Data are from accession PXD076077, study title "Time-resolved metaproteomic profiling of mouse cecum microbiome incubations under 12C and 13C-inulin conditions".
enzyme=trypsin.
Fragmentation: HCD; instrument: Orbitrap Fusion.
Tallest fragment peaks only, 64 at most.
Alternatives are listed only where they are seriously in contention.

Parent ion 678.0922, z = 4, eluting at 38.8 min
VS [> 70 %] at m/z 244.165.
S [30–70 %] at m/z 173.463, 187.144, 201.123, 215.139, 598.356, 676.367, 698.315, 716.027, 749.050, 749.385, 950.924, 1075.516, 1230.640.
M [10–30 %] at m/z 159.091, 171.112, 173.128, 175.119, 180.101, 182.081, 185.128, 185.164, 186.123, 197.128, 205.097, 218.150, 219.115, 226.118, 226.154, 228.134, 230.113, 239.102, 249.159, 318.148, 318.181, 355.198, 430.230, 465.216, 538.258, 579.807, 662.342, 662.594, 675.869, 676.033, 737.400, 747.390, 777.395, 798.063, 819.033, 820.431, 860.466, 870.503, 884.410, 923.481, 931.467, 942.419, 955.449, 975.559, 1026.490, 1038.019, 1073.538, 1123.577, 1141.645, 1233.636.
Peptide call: FGLM(+15.99)VADENDKITEFQEKPKEPK
Reliability: 90%
Molecular formula: C120H189N29O40S
Calculated mass: 2708.3367 Da
Intensity explained: 29%
Bond coverage: 8 of 22
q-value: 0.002
Observed mass: 2708.340 Da
What each peak is: [(244.165, "y2"), (749.385, "y19^3+ iso1"), (716.027, "y18^3+"), (749.050, "y19^3+"), (598.356, "y5"), (318.181, "b3"), (1073.538, "y18^2+"), (465.216, "b4"), (798.063, "y20^3+"), (318.148, "int. GLM(+15.99)"), (205.097, "b2"), (226.154, "y2-H2O"), (355.198, "y3-H2O"), (737.400, "y12^2+"), (1038.019, "y17^2+")]